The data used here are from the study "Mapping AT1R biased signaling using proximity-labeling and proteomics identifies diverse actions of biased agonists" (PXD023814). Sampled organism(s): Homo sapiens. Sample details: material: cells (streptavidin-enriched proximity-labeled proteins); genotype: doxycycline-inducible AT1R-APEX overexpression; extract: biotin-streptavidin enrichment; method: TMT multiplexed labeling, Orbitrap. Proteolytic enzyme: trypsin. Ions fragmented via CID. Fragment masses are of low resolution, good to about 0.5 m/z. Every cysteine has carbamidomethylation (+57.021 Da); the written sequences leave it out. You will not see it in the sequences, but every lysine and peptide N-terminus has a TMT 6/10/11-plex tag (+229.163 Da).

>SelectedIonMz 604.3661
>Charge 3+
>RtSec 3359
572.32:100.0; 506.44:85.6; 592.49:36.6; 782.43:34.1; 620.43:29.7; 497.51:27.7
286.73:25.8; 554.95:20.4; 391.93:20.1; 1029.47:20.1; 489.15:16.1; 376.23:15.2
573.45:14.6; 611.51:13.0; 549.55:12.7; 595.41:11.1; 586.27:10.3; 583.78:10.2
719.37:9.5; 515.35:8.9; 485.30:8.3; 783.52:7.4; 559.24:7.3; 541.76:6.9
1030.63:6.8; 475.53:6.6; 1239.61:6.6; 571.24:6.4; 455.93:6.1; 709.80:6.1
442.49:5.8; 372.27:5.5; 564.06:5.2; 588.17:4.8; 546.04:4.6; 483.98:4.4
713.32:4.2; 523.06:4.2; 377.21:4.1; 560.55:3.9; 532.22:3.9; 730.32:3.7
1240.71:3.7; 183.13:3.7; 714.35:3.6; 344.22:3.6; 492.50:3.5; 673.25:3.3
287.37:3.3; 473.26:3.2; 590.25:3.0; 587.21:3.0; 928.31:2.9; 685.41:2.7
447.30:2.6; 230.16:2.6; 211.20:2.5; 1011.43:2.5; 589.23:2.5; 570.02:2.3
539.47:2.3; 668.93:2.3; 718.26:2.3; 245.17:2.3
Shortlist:
* VMVNGPTTPIPVK, 99%
Modifications: only the fixed ones
Chemical formula: C77[13C]8H145N17[15N]2O21S
Intensity explained: 63%
Cleavages seen: 9 of 12
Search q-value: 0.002
Source protein: Pyruvate carboxylase, mitochondrial (PC, P11498)
Position in protein: 507-519
Species: Homo sapiens
Observed mass: 1810.076 Da
Peptide ends: one end was not made by the enzyme
Residues whose order the peaks leave open: V1-V3, P6-T7
Annotation: 572.32 y3; 506.44 b8-H2O(2+); 782.43 y5; 620.43 b10(2+); 286.73 y3(2+); 554.95 b9-H2O(2+); 391.93 y5(2+); 1029.47 b8; 376.23 y1; 573.45 y3 13C; 611.51 b10-H2O(2+); 515.35 b8(2+); 783.52 y5 13C; 559.24 b3; 1030.63 b8 13C; 1239.61 b10; 713.32 b5-NH3; 377.21 y1 13C; 730.32 b5; 1240.71 b10 13C; 673.25 b4; 928.31 b7; 685.41 y4; 1011.43 b8-H2O; 570.02 y9(2+); 668.93 b11(2+)